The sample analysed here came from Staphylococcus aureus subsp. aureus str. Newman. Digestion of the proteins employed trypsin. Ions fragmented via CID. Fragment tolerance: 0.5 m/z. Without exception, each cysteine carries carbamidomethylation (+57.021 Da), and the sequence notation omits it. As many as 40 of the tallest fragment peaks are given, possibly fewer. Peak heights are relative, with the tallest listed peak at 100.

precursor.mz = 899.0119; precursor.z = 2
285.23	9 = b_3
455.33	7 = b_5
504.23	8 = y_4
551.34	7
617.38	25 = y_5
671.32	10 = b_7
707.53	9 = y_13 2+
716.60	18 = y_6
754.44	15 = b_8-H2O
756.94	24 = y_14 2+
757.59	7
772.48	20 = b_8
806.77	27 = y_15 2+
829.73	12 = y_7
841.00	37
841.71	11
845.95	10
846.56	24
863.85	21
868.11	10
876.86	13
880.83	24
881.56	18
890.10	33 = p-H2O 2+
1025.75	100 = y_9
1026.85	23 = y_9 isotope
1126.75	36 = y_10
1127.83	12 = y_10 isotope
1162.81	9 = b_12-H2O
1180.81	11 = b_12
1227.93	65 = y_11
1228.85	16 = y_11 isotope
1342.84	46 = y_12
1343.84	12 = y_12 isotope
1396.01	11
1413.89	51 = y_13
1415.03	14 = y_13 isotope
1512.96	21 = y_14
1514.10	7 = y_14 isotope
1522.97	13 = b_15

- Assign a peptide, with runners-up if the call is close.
  GQVVADTTPVLVLNDKK, firm